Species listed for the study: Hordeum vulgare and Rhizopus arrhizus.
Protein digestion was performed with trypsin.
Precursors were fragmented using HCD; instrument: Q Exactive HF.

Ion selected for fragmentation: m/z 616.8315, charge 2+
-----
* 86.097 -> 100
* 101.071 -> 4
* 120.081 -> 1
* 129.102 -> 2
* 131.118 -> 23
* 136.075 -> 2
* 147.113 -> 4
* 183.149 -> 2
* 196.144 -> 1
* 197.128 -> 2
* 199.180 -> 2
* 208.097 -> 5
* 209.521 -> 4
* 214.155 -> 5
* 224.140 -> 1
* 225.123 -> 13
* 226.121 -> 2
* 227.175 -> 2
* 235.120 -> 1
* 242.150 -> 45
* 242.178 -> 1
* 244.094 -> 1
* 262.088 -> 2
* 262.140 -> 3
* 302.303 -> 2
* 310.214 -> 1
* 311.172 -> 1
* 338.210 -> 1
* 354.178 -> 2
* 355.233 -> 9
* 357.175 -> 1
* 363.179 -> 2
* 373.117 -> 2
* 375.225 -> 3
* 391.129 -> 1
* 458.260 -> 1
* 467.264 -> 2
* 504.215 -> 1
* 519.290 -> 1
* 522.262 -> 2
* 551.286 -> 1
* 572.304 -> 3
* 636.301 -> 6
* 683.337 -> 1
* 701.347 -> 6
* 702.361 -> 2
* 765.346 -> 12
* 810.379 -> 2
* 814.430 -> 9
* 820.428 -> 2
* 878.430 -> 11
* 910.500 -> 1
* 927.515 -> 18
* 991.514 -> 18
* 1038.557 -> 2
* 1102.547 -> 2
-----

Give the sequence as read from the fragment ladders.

Precursor at m/z 616.8315 and 2+, hence neutral mass 1231.648 Da.

y ions read from the C-terminal end; the starting point is water plus a proton (19.018):
y1 147.113: +128.095 = K
y2 262.140: +115.027 = D
y3 375.225: +113.085 = L/I
y4 522.262: +147.037 = M(+15.99)
y5 636.301: +114.039 = N
y6 765.346: +129.045 = E
y7 878.430: +113.084 = L/I
y8 991.514: +113.084 = L/I
Gap between the last y ion and the whole peptide (MH+): 241.14 = possibly L/I + Q

b series read N-terminus first; origin at a proton (1.007):
b2 242.150: +241.143 = possibly L/I + Q
b3 355.233: +113.083 = L/I

These steps get as far as <241.143>LLENM(ox)LDK, leaving the gaps open. I and L are not distinguished.

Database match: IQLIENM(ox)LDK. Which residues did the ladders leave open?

- IQ: calculated 241.143, observed 241.143
Its calculated mass is 1231.648 Da, and the precursor gives 1231.648.

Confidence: firm, 99%
Ions assigned: 86.097 -> Imm-L/I, 101.071 -> Imm-Q, 129.102 -> y1-H2O, 147.113 -> y1, 199.180 -> int LI-CO, 214.155 -> a2, 224.140 -> b2-H2O, 225.123 -> b2-NH3, 227.175 -> int LI, 242.150 -> b2, 244.094 -> int EN, 262.140 -> y2, 338.210 -> b3-NH3, 355.233 -> b3, 357.175 -> int IEN, 373.117 -> int ENM(ox)-H2O, 375.225 -> y3, 391.129 -> int ENM(ox), 458.260 -> y4-CH4SO, 504.215 -> int IENM(ox), 522.262 -> y4, 551.286 -> y9-H2O^2+, 572.304 -> y5-CH4SO, 636.301 -> y5, 701.347 -> y6-CH4SO, 765.346 -> y6, 814.430 -> y7-CH4SO, 878.430 -> y7, 927.515 -> y8-CH4SO, 991.514 -> y8, 1102.547 -> y9-NH3